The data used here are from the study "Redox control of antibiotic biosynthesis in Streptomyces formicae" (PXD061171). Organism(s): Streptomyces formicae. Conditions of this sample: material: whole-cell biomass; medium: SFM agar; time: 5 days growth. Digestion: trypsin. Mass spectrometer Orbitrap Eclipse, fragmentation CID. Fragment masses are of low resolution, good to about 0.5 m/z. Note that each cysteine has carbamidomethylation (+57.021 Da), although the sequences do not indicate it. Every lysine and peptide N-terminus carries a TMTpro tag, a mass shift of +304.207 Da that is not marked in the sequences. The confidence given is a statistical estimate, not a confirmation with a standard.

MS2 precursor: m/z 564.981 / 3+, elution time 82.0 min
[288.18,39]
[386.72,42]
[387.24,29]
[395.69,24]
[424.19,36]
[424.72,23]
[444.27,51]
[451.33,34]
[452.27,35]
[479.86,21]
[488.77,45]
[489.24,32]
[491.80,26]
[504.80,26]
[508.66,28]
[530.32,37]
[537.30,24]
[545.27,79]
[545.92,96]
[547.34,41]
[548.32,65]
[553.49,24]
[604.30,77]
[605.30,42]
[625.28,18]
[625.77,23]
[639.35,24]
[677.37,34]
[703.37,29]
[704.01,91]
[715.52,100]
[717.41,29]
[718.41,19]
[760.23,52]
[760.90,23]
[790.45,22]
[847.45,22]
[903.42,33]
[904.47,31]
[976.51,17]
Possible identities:
1) AEATLGEICGVLR - 99%
Mods: only the fixed ones
Backbone bonds with an ion: 9 of 12
Measured neutral mass: 1691.921 Da
Stretches of unproven order: A1-T4
Identified fragments: 288.18 (y2 +LR); 387.24 (y3 +V); 444.27 (y4 +G); 604.30 (y5 +C); 717.41 (y6 +I); 903.42 (y8 +GE); 452.27 (y8^2); 508.66 (y9^2 +L); 677.37 (b4); 790.45 (b5 +L); 395.69 (b5^2); 847.45 (b6 +G); 424.72 (b6^2); 976.51 (b7 +E); 488.77 (b7^2); 545.27 (b8^2 +I); 625.77 (b9^2 +C); 703.37 (b11^2 +GV); 760.23 (b12^2 +L); 479.86 (b7-H2O^2); 548.32 (a3)